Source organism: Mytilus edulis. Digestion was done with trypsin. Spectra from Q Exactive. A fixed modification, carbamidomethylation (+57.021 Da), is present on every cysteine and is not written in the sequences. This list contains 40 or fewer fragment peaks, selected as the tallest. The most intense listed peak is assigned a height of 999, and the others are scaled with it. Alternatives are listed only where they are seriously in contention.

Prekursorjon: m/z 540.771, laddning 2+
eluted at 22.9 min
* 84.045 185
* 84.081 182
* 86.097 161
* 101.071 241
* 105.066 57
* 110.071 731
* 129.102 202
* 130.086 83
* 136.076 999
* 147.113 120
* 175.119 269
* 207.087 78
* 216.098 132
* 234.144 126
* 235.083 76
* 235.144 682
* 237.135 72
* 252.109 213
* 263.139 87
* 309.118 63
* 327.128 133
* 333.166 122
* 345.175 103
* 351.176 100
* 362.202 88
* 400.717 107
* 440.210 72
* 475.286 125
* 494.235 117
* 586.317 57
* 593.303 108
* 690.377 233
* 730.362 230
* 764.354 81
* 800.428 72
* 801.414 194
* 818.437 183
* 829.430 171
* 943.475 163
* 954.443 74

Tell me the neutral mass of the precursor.
1079.527 Da, which is the difference m/z − 1.00728 multiplied by 2.

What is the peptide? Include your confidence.
HNVHVGFDR
Chance of being right: 99%
Other possibilities: nothing close

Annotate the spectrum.
y1 at 175.119, y4 at 494.235, y5 at 593.303, y6 at 730.362, y7 at 829.430, y8 at 943.475, b2 at 252.109, b3 at 351.176, b2-NH3 at 235.083, b3-H2O at 333.166, imm H at 110.071

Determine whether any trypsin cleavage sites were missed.
Missed cleavages: none.